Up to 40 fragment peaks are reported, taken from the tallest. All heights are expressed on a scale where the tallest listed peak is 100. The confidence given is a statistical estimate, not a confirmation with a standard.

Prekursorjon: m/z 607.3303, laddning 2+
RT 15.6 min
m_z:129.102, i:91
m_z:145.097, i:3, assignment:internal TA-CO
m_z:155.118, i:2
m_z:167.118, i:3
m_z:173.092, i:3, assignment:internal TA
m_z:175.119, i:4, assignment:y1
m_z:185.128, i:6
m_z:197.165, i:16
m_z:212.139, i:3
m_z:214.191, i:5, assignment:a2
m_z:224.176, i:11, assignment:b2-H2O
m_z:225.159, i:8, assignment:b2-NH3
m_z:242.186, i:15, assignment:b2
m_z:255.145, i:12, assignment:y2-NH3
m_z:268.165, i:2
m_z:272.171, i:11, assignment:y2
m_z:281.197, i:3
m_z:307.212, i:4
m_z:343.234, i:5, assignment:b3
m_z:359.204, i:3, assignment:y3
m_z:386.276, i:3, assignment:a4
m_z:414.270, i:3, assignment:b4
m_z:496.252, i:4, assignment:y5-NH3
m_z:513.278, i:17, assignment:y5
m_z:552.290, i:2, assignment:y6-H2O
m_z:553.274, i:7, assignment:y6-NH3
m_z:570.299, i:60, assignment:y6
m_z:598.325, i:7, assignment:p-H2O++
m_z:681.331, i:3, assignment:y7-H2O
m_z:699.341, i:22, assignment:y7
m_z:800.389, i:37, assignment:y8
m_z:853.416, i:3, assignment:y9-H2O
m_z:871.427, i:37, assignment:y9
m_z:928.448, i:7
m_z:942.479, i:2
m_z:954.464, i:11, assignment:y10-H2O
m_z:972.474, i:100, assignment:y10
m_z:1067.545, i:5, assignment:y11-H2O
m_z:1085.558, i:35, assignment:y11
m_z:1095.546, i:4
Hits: {"KLTATEGPGSPR": "confident"}
Mods: none; Precursor mass error: -0.2 ppm; Neutral mass: 1212.646 Da; Order taken from the database: P8-G9

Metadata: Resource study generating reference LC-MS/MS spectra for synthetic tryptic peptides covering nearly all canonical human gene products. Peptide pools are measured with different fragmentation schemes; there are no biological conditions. The sample: run type: standard. Fragmentation = HCD. Origin: chemical peptide synthesis.